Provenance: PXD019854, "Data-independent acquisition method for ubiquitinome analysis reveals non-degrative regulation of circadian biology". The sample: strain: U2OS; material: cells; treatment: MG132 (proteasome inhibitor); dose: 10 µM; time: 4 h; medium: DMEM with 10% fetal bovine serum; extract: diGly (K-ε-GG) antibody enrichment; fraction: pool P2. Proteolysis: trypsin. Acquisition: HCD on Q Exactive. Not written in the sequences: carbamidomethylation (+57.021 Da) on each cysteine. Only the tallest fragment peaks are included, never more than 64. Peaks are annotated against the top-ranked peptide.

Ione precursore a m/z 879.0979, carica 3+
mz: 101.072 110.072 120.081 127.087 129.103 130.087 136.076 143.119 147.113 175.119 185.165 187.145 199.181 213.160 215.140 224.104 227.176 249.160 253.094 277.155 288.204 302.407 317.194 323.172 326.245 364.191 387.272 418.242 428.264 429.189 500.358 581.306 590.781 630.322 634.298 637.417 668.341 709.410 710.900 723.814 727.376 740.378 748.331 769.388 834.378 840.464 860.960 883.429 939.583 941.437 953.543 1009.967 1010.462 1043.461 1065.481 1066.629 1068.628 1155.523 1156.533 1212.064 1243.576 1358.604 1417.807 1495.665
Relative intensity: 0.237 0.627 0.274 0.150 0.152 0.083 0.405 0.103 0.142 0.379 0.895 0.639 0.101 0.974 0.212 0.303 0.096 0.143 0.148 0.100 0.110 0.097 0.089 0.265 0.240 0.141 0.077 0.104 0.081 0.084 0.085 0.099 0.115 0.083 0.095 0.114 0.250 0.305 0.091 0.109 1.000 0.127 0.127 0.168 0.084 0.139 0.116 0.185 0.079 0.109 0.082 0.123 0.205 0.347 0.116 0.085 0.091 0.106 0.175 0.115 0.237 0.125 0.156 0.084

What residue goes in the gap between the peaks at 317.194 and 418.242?
The peaks are 101.048 apart, matching threonine (T) with residue mass 101.048.

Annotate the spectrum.
- y1, 175.119
- y3, 317.194
- y4, 418.242
- y5, 581.306
- y6, 668.341
- y7, 769.388
- y8, 883.429
- y9, 1043.461
- y11, 1243.576
- y12, 1358.604
- y13, 1495.665
- y13++, 748.331
- y16++, 941.437
- y17++, 1009.967
- y19++, 1155.523
- y20++, 1212.064
- b2, 213.160
- b3, 326.245
- b12++, 740.378
- y18-NH3++, 1065.481
- a2, 185.165
- internal LY-CO, 249.160
- internal HD, 253.094
- internal LY, 277.155
- internal YQH, 429.189
- imm. Q, 101.072
- imm. H, 110.072
- imm. Y, 136.076
- y17++ isotope, 1010.462

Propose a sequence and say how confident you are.
LVLYQHWSLHDSLCNTSYTAAR
Match confidence: near certain, 99%

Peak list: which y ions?
y1, y3, y4, y5, y6, y7, y8, y9, y11, y12, y13, y16, y17, y19 and y20.

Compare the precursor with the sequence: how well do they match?
The error is +2.6 ppm, given a calculated m/z of 879.0956.

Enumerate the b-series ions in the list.
b2, b3 and b12.